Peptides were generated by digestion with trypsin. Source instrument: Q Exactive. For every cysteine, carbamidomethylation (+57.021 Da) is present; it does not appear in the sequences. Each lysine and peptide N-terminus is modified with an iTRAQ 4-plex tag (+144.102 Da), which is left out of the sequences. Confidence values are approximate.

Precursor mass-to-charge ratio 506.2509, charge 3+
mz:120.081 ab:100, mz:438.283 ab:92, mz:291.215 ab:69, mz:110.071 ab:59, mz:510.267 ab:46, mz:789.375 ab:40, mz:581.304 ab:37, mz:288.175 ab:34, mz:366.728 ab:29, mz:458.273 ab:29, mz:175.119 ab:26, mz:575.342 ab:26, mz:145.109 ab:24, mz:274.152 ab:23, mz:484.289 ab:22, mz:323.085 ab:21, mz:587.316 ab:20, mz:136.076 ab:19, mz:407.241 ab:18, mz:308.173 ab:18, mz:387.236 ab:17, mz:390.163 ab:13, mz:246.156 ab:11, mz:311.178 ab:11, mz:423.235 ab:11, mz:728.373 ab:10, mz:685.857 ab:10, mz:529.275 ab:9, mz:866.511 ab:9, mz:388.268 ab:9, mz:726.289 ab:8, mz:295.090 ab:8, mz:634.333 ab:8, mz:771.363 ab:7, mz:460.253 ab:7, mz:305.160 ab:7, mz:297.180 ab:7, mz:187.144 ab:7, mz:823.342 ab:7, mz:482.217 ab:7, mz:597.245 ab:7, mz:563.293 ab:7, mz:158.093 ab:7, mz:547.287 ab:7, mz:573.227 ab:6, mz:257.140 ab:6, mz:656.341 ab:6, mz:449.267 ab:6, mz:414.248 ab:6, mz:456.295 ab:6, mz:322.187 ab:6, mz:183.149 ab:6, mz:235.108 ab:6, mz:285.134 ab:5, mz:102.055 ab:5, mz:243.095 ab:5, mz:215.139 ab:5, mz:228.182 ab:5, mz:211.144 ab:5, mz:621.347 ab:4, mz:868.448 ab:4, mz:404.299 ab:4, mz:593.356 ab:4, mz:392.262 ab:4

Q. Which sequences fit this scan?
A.
1) ELAESDFASTFR: secure, 99%

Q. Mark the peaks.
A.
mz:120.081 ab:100 imm. F, mz:438.283 ab:92 unknown, mz:291.215 ab:69 unknown, mz:110.071 ab:59 unknown, mz:510.267 ab:46 y_4, mz:789.375 ab:40 b_6, mz:581.304 ab:37 y_5, mz:288.175 ab:34 unknown, mz:366.728 ab:29 unknown, mz:458.273 ab:29 b_3, mz:175.119 ab:26 y_1, mz:575.342 ab:26 unknown, mz:145.109 ab:24 intact tag, mz:274.152 ab:23 b_1, mz:484.289 ab:22 unknown, mz:323.085 ab:21 unknown, mz:587.316 ab:20 b_4, mz:136.076 ab:19 unknown, mz:407.241 ab:18 unknown, mz:308.173 ab:18 unknown, mz:387.236 ab:17 b_2, mz:390.163 ab:13 unknown, mz:246.156 ab:11 a_1, mz:311.178 ab:11 unknown, mz:423.235 ab:11 y_3, mz:728.373 ab:10 y_6, mz:685.857 ab:10 unknown, mz:529.275 ab:9 unknown, mz:866.511 ab:9 unknown, mz:388.268 ab:9 unknown, mz:726.289 ab:8 unknown, mz:295.090 ab:8 unknown, mz:634.333 ab:8 unknown, mz:771.363 ab:7 b_6-H2O, mz:460.253 ab:7 unknown, mz:305.160 ab:7 y_2-NH3, mz:297.180 ab:7 unknown, mz:187.144 ab:7 unknown, mz:823.342 ab:7 unknown, mz:482.217 ab:7 unknown, mz:597.245 ab:7 unknown, mz:563.293 ab:7 y_5-H2O, mz:158.093 ab:7 y_1-NH3, mz:547.287 ab:7 unknown, mz:573.227 ab:6 unknown, mz:257.140 ab:6 unknown, mz:656.341 ab:6 b_5-H2O, mz:449.267 ab:6 unknown, mz:414.248 ab:6 unknown, mz:456.295 ab:6 unknown, mz:322.187 ab:6 y_2, mz:183.149 ab:6 unknown, mz:235.108 ab:6 unknown, mz:285.134 ab:5 unknown, mz:102.055 ab:5 imm. E, mz:243.095 ab:5 unknown, mz:215.139 ab:5 unknown, mz:228.182 ab:5 unknown, mz:211.144 ab:5 unknown, mz:621.347 ab:4 unknown, mz:868.448 ab:4 unknown, mz:404.299 ab:4 unknown, mz:593.356 ab:4 unknown, mz:392.262 ab:4 unknown

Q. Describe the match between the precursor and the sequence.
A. By calculation the m/z is 506.2515, which means an error of -1.2 ppm.